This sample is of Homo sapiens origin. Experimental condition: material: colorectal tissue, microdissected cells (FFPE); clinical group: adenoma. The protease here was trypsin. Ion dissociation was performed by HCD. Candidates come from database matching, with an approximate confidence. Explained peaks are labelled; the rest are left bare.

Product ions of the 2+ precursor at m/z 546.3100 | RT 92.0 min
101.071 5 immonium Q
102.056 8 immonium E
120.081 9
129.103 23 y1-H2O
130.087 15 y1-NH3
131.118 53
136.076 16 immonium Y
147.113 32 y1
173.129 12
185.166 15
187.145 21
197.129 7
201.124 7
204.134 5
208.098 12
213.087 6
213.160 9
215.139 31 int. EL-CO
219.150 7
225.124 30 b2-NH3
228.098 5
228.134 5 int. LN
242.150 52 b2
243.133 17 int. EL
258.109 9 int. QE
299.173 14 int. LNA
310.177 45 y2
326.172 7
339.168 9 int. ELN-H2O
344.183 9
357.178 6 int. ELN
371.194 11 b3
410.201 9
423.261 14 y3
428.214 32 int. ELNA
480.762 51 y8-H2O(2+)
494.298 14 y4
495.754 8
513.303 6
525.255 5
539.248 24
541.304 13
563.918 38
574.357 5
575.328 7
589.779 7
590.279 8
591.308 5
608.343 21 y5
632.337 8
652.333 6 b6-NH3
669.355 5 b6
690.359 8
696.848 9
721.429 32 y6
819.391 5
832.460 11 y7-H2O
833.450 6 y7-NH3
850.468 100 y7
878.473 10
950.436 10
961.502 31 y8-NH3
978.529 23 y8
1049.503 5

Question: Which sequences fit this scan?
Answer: IQELNAIYK
Assignment confidence: 0.99

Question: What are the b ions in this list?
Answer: b2, b3 and b6.

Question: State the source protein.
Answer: Guanine nucleotide exchange factor DBS (MCF2L, O15068), residues 511 to 519.

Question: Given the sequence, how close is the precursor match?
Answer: The m/z should be 546.3084 in theory, so the error is +2.9 ppm.

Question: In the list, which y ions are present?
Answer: y1, y2, y3, y4, y5, y6, y7 and y8.